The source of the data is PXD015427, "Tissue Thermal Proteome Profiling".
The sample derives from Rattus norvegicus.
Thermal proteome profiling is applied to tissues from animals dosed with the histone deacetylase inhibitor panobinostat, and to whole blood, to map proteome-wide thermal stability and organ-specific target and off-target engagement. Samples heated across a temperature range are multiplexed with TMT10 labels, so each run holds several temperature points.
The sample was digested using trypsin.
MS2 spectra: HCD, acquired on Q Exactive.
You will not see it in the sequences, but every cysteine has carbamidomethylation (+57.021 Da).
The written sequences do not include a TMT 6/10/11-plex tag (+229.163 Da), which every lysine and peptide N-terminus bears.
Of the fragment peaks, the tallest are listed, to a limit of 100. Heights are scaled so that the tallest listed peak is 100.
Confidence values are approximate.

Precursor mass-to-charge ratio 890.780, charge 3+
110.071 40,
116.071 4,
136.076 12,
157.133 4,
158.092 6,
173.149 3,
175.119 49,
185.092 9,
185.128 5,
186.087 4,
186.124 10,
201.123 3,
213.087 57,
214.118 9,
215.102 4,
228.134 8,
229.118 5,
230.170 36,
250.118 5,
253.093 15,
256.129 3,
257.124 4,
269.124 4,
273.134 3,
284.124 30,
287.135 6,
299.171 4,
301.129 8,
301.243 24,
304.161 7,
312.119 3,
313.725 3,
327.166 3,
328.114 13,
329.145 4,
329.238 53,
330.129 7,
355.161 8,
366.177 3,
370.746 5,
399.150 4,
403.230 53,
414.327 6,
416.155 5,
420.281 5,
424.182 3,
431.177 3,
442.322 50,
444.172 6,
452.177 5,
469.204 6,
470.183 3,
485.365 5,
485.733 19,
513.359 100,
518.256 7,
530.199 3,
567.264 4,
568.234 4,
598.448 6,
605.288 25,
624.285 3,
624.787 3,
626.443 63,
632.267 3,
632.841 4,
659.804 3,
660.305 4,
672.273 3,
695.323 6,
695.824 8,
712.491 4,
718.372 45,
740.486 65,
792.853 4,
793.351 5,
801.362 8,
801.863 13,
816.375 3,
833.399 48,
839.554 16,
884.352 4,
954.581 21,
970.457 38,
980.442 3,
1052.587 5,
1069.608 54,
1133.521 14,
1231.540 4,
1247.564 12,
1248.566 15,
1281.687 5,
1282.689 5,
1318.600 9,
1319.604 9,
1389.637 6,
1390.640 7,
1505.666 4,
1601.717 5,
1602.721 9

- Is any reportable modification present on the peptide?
  Nope.

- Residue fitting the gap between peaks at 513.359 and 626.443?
  It works out to 113.084, which fits leucine or isoleucine (L/I) (residue mass 113.084).

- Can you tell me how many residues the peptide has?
  Residue count: 22.

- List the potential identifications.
  VIAINVDDPDAANYHDISDVER, near certain, 99%

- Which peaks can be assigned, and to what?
  * 110.071 = imm H
* 136.076 = imm Y
* 157.133 = int(IA-CO)
* 158.092 = y1-NH3
* 175.119 = y1
* 185.092 = int(DP-CO)
* 185.128 = int(IA)
* 186.087 = int(AN)
* 186.124 = int(NV-CO)
* 201.123 = int(IS)
* 213.087 = int(DP)
* 214.118 = int(NV)
* 215.102 = int(VD)
* 228.134 = int(IN)
* 229.118 = int(DI)
* 230.170 = cleaved tag
* 253.093 = int(HD)
* 257.124 = int(AAN)
* 273.134 = int(YH-CO)
* 284.124 = int(PDA)
* 287.135 = y2-NH3
* 299.171 = int(AIN)
* 301.129 = int(YH)
* 301.243 = a1
* 304.161 = y2
* 328.114 = int(DDP)
* 329.145 = int(NVD)
* 329.238 = b1
* 330.129 = int(VDD)
* 355.161 = int(PDAA)
* 366.177 = int(HDI)
* 399.150 = int(DPDA)
* 403.230 = y3
* 414.327 = a2
* 416.155 = int(YHD)
* 431.177 = int(DISD)
* 442.322 = b2
* 444.172 = int(NVDD)
* 469.204 = int(PDAAN)
* 485.365 = a3
* 485.733 = y8 2+
* 513.359 = b3
* 518.256 = y4
* 530.199 = int(NYHD)
* 567.264 = y9 2+
* 598.448 = a4
* 605.288 = y5
* 624.285 = y10 2+
* 624.787 = y10 2+ isotope
* 626.443 = b4
* 632.267 = int(PDAANY)
* 659.804 = y11 2+
* 660.305 = y11 2+ isotope
* 695.323 = y12 2+
* 695.824 = y12 2+ isotope
* 712.491 = a5
* 718.372 = y6
* 740.486 = b5
* 792.853 = y14-NH3 2+
* 793.351 = y14-NH3 2+ isotope
* 801.362 = y14 2+
* 801.863 = y14 2+ isotope
* 816.375 = y7-NH3
* 833.399 = y7
* 839.554 = b6
* 954.581 = b7
* 970.457 = y8
* 1052.587 = b8-NH3
* 1069.608 = b8
* 1133.521 = y9
* 1247.564 = y10
* 1248.566 = y10 isotope
* 1281.687 = b10
* 1282.689 = b10 isotope
* 1318.600 = y11
* 1319.604 = y11 isotope
* 1389.637 = y12
* 1390.640 = y12 isotope
* 1601.717 = y14
* 1602.721 = y14 isotope

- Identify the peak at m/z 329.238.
  m/z: 329.238 | Ion: b1 | Description: the first residue (V), charge 1+

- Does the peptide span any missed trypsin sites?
  None present.

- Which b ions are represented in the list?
  b1, b2, b3, b4, b5, b6, b7, b8 and b10.